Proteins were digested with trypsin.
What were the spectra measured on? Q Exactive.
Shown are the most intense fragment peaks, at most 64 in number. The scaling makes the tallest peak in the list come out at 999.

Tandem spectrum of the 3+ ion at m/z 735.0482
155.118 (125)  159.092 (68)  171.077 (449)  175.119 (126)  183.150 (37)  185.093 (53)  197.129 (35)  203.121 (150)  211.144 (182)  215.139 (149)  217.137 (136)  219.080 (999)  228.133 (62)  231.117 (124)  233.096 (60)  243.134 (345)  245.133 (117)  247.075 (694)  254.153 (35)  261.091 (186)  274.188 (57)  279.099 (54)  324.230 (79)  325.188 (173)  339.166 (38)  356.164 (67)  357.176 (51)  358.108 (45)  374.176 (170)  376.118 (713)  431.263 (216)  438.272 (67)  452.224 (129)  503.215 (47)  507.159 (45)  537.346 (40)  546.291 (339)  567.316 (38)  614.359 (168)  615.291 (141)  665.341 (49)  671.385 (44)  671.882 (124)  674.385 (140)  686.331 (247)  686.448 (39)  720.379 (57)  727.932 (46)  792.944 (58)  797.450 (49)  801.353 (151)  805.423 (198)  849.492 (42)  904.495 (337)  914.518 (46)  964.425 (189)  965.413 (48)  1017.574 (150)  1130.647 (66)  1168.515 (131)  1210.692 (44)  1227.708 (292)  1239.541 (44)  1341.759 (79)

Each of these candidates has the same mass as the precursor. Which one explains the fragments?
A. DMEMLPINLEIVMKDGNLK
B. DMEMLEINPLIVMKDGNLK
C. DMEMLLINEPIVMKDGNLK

DMEMLEINPLIVMKDGNLK (B). b and y ion matches: 10 for A, 16 for B and 10 for C.

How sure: 0.90
Ion assignments:
219.08 → a2
376.12 → b3
247.08 → b2
243.13 → int(LE)
546.29 → y5
904.50 → y8
1227.71 → y11
431.26 → y4
805.42 → y7
261.09 → int(ME)
211.14 → int(PL)
325.19 → int(INP)
374.18 → int(EML)
614.36 → y11++
203.12 → int(VM-CO)
1017.57 → y9
215.14 → int(LE-CO)
674.39 → y6
217.14 → int(ML-CO)
231.12 → int(VM)
245.13 → int(ML)
1341.76 → y12
324.23 → int(PLI)
438.27 → int(INPL)
356.16 → int(EML-H2O)
1130.65 → y10
228.13 → int(IN)
233.10 → int(ME-CO)
357.18 → int(EIN)
503.22 → int(EMLE)
727.93 → y13++
914.52 → y16++
358.11 → b3-H2O
507.16 → b4
671.39 → y12++
1210.69 → y11-NH3
339.17 → int(EIN-H2O)
183.15 → int(PL-CO)